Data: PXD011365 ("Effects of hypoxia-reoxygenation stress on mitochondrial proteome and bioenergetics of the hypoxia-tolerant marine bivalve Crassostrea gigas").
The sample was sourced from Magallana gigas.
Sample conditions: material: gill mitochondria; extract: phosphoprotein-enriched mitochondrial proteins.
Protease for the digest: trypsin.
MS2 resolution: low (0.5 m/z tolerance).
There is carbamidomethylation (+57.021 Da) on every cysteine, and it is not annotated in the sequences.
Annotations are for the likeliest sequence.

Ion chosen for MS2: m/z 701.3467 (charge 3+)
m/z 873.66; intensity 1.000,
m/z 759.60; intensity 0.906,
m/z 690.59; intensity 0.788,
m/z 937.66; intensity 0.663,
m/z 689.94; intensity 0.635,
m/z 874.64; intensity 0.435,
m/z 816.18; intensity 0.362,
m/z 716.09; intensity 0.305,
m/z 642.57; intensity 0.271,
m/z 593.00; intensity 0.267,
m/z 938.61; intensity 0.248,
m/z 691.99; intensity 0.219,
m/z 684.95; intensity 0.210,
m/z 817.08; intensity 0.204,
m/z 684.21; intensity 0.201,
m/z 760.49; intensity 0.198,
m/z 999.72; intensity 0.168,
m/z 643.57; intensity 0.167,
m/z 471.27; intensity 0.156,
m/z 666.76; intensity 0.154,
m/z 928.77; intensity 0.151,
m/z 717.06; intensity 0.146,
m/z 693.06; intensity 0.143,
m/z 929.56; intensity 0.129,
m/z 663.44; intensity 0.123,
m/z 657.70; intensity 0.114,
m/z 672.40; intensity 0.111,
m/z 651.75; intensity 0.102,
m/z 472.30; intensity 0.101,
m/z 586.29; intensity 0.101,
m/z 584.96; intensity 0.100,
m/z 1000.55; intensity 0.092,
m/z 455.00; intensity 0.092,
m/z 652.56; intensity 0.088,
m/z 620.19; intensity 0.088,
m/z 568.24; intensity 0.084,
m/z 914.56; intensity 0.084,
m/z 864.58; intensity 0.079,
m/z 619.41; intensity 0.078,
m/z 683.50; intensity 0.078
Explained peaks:
914.56: y8
593.00: y10++
642.57: y11++
716.09: y12++
759.60: y13++
816.18: y14++
873.66: y15++
937.66: y16++
672.40: b6
619.41: y16-H2O+++
568.24: b5-NH3
691.99: b12-H2O++
Possible sequences:
1. NNQDLSFVNRPDIVNNDK	0.99
Mods: none; Monoisotopic mass: 2101.0188 Da; Matched intensity: 45%; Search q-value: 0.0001; Source protein: Ig-like domain-containing protein (A0A8W8LEB2); Position in protein: 462-479; Organism: Magallana gigas; Measured neutral mass: 2101.018 Da